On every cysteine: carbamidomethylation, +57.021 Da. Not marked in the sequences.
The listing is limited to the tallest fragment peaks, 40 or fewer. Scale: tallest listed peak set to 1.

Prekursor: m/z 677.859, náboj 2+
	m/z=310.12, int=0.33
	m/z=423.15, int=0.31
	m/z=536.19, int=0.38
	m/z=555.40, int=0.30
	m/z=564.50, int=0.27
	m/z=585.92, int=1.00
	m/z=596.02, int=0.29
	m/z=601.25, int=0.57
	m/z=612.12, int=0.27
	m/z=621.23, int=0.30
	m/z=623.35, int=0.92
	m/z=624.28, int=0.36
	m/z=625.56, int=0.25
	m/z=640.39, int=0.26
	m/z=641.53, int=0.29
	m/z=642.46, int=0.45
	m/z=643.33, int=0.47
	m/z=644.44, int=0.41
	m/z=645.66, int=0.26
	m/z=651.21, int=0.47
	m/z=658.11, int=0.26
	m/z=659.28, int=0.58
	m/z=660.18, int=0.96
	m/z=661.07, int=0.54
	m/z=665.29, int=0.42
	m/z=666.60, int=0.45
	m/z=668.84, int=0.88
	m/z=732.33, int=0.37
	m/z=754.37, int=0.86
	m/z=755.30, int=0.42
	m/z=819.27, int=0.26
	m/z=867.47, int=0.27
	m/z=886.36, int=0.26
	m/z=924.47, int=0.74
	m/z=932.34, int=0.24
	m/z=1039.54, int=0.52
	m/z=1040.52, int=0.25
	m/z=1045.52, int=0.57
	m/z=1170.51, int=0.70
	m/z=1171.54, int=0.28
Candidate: ALMDGLMSLIYK
Chance of being right: 99%
Runners-up: none found
Formula: C61H103N13O17S2
Cleavages seen: 10 of 11
Order not shown by the fragments: Y11-K12
Peak assignments:
	m/z=310.12, int=0.33, label=y2
	m/z=423.15, int=0.31, label=y3
	m/z=536.19, int=0.38, label=y4
	m/z=555.40, int=0.30, label=?
	m/z=564.50, int=0.27, label=?
	m/z=585.92, int=1.00, label=y10 2+
	m/z=596.02, int=0.29, label=?
	m/z=601.25, int=0.57, label=b6
	m/z=612.12, int=0.27, label=?
	m/z=621.23, int=0.30, label=?
	m/z=623.35, int=0.92, label=y5
	m/z=624.28, int=0.36, label=y5 isotope
	m/z=625.56, int=0.25, label=?
	m/z=640.39, int=0.26, label=?
	m/z=641.53, int=0.29, label=?
	m/z=642.46, int=0.45, label=y11 2+
	m/z=643.33, int=0.47, label=?
	m/z=644.44, int=0.41, label=?
	m/z=645.66, int=0.26, label=?
	m/z=651.21, int=0.47, label=?
	m/z=658.11, int=0.26, label=?
	m/z=659.28, int=0.58, label=?
	m/z=660.18, int=0.96, label=?
	m/z=661.07, int=0.54, label=?
	m/z=665.29, int=0.42, label=?
	m/z=666.60, int=0.45, label=?
	m/z=668.84, int=0.88, label=prec-H2O 2+
	m/z=732.33, int=0.37, label=b7
	m/z=754.37, int=0.86, label=y6
	m/z=755.30, int=0.42, label=y6 isotope
	m/z=819.27, int=0.26, label=b8
	m/z=867.47, int=0.27, label=y7
	m/z=886.36, int=0.26, label=?
	m/z=924.47, int=0.74, label=y8
	m/z=932.34, int=0.24, label=b9
	m/z=1039.54, int=0.52, label=y9
	m/z=1040.52, int=0.25, label=y9 isotope
	m/z=1045.52, int=0.57, label=b10
	m/z=1170.51, int=0.70, label=y10
	m/z=1171.54, int=0.28, label=y10 isotope

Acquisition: Proteins were digested with trypsin. Fragmentation type: CID. Fragments were measured at unit resolution, so match them within 0.5 m/z.